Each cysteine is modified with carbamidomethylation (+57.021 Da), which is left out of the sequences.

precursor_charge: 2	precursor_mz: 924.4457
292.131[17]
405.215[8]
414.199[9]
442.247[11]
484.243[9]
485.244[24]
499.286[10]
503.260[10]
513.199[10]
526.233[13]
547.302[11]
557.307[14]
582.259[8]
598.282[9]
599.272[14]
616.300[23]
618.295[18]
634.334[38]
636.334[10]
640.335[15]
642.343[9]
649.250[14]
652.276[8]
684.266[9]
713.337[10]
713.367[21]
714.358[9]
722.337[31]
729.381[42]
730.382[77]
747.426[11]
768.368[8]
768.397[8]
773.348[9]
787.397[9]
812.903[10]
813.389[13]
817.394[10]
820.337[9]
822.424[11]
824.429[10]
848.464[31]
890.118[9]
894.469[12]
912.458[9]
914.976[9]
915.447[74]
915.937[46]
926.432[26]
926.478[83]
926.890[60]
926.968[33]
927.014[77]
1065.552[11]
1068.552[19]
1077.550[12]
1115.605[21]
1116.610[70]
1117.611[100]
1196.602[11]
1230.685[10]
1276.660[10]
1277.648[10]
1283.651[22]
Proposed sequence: QYICSQGYTLSQMLR (0.99)
Modifications: only the fixed ones
Chemical formula: C79H126N22O25S2
Monoisotopic mass: 1846.8706 Da
Precursor mass error: +3.4 ppm
Share of listed intensity explained: 31%
Bonds covered: 9 of 14
Measured neutral mass: 1846.877 Da
Residues the ladder does not order: Q1-Y2, G7-Y8, Q12-R15
Fragment ions:
y4	547.302
y5	634.334
y6	747.426
y7	848.464
y9	1068.552
y10	1196.602
y11	1283.651
y12++	722.337
b2	292.131
b3	405.215
b5	652.276
y6-NH3	730.382
y12-H2O++	713.337
b7-NH3	820.337
prec-H2O++	915.447
prec-NH3++	915.937

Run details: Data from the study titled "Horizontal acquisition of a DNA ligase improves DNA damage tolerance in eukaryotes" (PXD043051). The sample was taken from Adineta vaga. Bdelloid rotifer Adineta vaga was exposed to X-ray radiation and its soluble proteome was compared with non-irradiated animals at several times after irradiation. The aim was to find proteins induced by ionizing radiation, such as a horizontally acquired DNA ligase. The sample: material: whole animal soluble protein extract. The peptides come from proteins digested with trypsin. Recorded on timsTOF Pro.